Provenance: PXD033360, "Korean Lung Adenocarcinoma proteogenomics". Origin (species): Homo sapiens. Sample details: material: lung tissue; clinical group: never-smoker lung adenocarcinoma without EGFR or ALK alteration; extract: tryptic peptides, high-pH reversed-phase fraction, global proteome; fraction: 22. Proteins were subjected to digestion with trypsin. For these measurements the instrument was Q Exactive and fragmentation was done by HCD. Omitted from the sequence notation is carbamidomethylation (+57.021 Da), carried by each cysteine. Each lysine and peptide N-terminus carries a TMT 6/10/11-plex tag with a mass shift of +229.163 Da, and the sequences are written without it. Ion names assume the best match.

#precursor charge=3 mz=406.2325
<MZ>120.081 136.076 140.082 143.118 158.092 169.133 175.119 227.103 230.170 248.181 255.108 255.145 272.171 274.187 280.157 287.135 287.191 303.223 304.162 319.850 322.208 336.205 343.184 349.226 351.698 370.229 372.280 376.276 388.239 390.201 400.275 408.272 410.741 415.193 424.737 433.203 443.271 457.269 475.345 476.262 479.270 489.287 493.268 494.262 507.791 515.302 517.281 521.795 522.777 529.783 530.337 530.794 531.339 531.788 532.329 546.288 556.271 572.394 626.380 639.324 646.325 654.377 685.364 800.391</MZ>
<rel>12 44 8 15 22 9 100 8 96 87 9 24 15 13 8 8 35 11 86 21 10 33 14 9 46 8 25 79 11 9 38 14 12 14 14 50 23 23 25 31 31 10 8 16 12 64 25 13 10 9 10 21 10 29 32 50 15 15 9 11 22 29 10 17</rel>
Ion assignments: 175.12 y(1), 230.17 intact tag, 304.16 y(2), 515.30 b(3), 433.20 y(3), 546.29 y(4), 351.70 y(5)^2, 400.28 b(2), 287.19 b(1), 336.21 b(4)^2, 654.38 b(4)-NH3, 372.28 a(2), 457.27 b(6)^2, 158.09 y(1)-NH3, 800.39 y(6)-NH3, 343.18 y(5)-NH3^2, 415.19 y(3)-H2O, 521.80 b(7)^2, 685.36 y(5)-NH3, 287.14 y(2)-NH3
Proposed peptide: GLDRIEER, firm, 99%
Modifications: only the fixed ones | Molecular formula: C48[13C]4H90N15[15N]O17 | Precursor mass error: -1.5 ppm | Share of listed intensity explained: 48% | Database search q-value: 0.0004 | Organism: Homo sapiens